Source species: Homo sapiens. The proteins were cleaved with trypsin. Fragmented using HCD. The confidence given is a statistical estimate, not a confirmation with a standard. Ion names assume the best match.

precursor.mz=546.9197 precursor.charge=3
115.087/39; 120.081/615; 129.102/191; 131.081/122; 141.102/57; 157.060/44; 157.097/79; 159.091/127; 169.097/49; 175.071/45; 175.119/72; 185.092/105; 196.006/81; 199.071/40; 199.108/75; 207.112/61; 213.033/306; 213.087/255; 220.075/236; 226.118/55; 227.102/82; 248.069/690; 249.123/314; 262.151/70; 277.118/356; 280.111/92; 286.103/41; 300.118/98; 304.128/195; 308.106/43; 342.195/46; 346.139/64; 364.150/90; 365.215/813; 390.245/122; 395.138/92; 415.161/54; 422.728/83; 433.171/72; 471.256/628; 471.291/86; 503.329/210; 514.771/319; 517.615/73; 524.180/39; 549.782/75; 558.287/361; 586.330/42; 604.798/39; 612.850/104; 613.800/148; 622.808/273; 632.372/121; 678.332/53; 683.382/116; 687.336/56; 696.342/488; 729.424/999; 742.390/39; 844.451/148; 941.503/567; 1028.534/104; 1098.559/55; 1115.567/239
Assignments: 120.081 is imm. F, 157.060 is internal SS-H2O, 157.097 is internal SP-CO, 175.071 is internal SS, 175.119 is y1, 185.092 is internal SP, 199.108 is internal PE-CO, 213.087 is internal PD, 220.075 is a2, 227.102 is internal PE, 248.069 is b2, 249.123 is internal FE-CO, 262.151 is y2, 277.118 is internal FE, 280.111 is internal C[Carbamidomethyl]F-CO, 300.118 is internal SPD, 308.106 is internal C[Carbamidomethyl]F, 346.139 is internal FES-H2O, 364.150 is internal FES, 365.215 is y6 2+, 390.245 is y3, 395.138 is b3, 422.728 is y7 2+, 471.256 is y8 2+, 503.329 is y4, 514.771 is y9 2+, 524.180 is b4, 558.287 is y10 2+, 613.800 is y11-H2O 2+, 622.808 is y11 2+, 632.372 is y5, 687.336 is y12-H2O 2+, 696.342 is y12 2+, 729.424 is y6, 844.451 is y7, 941.503 is y8, 1028.534 is y9, 1115.567 is y10
Peptide: SC[Carbamidomethyl]FESSPDPELKSR
ID confidence: 0.99
Modified residues: carbamidomethylation on C2
Chemical formula: C68H107N19O26S
Mass error: +1.1 ppm
Intensity explained: 81%
Cleavages seen: 12 of 13
Neutral mass: 1637.737 Da